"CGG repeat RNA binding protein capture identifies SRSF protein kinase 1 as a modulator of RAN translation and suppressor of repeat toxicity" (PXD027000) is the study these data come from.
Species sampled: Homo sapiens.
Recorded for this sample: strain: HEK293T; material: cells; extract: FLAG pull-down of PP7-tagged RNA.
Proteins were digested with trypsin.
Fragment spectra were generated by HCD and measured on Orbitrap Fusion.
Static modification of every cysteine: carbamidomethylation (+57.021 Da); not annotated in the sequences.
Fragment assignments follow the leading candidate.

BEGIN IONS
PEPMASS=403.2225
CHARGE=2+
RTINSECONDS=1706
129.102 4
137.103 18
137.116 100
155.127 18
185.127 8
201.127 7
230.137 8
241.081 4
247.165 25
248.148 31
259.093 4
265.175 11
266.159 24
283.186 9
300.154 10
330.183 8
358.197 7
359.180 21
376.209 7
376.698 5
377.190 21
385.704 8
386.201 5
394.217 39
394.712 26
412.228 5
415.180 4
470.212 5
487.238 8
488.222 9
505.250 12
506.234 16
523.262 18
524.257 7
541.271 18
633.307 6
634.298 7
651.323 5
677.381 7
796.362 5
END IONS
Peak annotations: 137.116 [y1-H2O], 394.217 [b3], 248.148 [b2-NH3], 394.712 [precursor-NH3²⁺], 247.165 [b2-H2O], 266.159 [int(K[Label:13C(6)15N(2)]E)], 377.190 [b3-NH3], 155.127 [y1], 523.262 [y5-H2O], 541.271 [y5], 265.175 [b2], 634.298 [b6-NH3], 376.209 [b3-H2O], 677.381 [y6], 633.307 [b6-H2O], 412.228 [y4], 651.323 [b6]
Peptide candidates: {"QK[Label:13C(6)15N(2)]EAADK[Label:13C(6)15N(2)]": "40%", "QK[Label:13C(6)15N(2)]AEADK[Label:13C(6)15N(2)]": "30%"}
Neutral mass: 804.430 Da